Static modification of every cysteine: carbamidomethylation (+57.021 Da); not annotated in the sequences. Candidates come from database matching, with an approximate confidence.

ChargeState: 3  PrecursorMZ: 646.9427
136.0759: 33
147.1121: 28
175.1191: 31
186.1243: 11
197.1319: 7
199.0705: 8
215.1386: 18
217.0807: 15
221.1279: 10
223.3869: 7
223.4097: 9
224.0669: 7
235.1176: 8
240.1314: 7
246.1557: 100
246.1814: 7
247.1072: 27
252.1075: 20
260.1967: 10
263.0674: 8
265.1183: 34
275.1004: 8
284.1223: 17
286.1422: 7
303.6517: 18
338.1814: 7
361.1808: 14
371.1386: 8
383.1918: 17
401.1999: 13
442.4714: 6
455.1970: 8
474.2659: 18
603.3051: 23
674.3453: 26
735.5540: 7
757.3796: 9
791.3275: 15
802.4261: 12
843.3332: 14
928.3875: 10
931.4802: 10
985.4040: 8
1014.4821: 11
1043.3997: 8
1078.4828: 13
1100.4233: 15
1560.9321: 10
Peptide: EYSSEHQAADM(+15.99)AEIDAR
Certainty: 90%
Also possible: -
PTMs: oxidation on M11; Formula: C78H119N23O33S; Calculated monoisotopic mass: 1937.8061 Da; Precursor error: +0.1 ppm; Explained intensity: 53%; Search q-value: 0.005; Order not shown by the fragments: E1-Q7, A8-M11
Fragment matches: y(2) at 246.1557; a(2) at 265.1183; imm Y at 136.0759; y(1) at 175.1191; y(6) at 674.3453; y(5) at 603.3051; y(4) at 474.2659; int. SE at 217.0807; b(10)-H2O at 1100.4233; b(7)-H2O at 843.3332; y(3) at 361.1808; y(10) at 1078.4828; y(10)-CH4SO at 1014.4821; y(7)-CH4SO at 757.3796; int. SE-H2O at 199.0705; b(9)-H2O at 985.4040; b(2)-H2O at 275.1004; int. DM(+15.99) at 263.0674

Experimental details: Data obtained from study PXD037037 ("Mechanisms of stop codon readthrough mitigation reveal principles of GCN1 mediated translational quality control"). Species in the dataset: Caenorhabditis elegans and Homo sapiens. Proteolysis: trypsin. Setup: Q Exactive HF, HCD.